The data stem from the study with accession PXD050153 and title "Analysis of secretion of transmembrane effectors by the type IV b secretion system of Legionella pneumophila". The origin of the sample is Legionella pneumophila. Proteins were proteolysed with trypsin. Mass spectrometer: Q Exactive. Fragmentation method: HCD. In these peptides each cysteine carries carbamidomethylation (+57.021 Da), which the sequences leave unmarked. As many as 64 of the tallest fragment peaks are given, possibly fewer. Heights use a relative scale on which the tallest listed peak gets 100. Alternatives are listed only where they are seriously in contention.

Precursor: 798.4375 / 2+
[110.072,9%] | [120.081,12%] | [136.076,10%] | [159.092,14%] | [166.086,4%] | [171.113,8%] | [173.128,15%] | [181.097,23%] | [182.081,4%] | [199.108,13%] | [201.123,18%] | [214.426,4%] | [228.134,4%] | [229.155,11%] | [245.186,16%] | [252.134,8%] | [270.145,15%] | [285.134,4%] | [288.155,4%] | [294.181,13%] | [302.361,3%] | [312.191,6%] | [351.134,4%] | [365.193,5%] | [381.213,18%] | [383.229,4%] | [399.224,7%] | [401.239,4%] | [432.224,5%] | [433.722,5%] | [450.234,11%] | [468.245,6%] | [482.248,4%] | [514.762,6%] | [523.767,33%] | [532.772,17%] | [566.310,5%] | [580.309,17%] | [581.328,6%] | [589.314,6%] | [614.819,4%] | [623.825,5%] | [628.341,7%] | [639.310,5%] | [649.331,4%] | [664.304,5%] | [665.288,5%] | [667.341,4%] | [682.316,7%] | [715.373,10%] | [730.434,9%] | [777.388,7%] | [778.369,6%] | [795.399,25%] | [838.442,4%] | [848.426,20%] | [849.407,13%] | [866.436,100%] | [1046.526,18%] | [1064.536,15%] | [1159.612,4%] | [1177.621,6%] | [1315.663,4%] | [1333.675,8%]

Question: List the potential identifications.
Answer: QVHTTDIAPTLSSLL
Estimated confidence: 99%
Could also be: none

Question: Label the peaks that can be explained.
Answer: 110.072 (immonium H), 171.113 (internal PT-CO), 173.128 (internal LS-CO), 181.097 (internal PT-H2O), 199.108 (internal PT), 201.123 (internal LS), 228.134 (b(2)+), 245.186 (y(2)+), 252.134 (internal APT-H2O), 270.145 (internal APT), 288.155 (internal LSS), 294.181 (internal PTL-H2O), 312.191 (internal PTL), 365.193 (b(3)+), 383.229 (internal IAPT), 399.224 (internal PTLS), 401.239 (y(4)-H2O+), 433.722 (b(8)++), 482.248 (b(9)++), 523.767 (b(10)-H2O++), 532.772 (b(10)++), 580.309 (b(11)-H2O++), 589.314 (b(11)++), 623.825 (b(12)-H2O++), 664.304 (b(6)-H2O+), 665.288 (b(6)-NH3+), 667.341 (b(13)-H2O++), 682.316 (b(6)+), 730.434 (y(7)+), 777.388 (b(7)-H2O+), 778.369 (b(7)-NH3+), 795.399 (b(7)+), 838.442 (a(8)+), 848.426 (b(8)-H2O+), 849.407 (b(8)-NH3+), 866.436 (b(8)+), 1046.526 (b(10)-H2O+), 1064.536 (b(10)+), 1159.612 (b(11)-H2O+), 1177.621 (b(11)+), 1333.675 (b(13)-H2O+)

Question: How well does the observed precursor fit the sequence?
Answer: The deviation from the calculated m/z of 798.4356 is +2.4 ppm.

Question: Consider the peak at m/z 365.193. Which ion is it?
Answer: The annotation at m/z 365.193 is b(3)+, which stands for the first 3 residues (QVH), charge 1+.